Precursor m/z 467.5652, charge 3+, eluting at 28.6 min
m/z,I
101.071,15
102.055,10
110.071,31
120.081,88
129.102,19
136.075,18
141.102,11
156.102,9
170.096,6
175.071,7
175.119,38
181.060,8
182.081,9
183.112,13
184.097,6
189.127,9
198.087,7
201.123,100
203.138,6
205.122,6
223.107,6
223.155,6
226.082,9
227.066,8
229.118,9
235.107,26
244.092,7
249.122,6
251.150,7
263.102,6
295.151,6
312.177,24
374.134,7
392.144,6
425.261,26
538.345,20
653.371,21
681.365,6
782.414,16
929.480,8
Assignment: DLQDFEDILHR
Estimated probability: 0.99
PTMs: none | Precursor error: +0.4 ppm | Cleavages seen: 8 of 10 | Protein: Fibrinogen gamma chain (FGG, F6W2Y1) | Protein positions: 65-75 | Measured neutral mass: 1399.674 Da | Order not fixed by the main ion series: D1-L2, Q3-D4
Ion assignments: 101.071 is Q immonium; 102.055 is E immonium; 110.071 is H immonium; 120.081 is F immonium; 175.119 is y1; 201.123 is a2; 223.155 is int(LH-28); 229.118 is b2; 235.107 is int(DF-28); 244.092 is int(QD); 251.150 is int(LH); 263.102 is int(DF); 295.151 is y2-17; 312.177 is y2; 374.134 is int(DFE-18); 392.144 is int(DFE); 425.261 is y3; 538.345 is y4; 653.371 is y5; 782.414 is y6; 929.480 is y7

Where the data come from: This one is from Equus caballus. The sample: material: synovial fluid; extract: ProteoMiner depleted. The proteins had been digested by trypsin. The measurements were made on Q Exactive.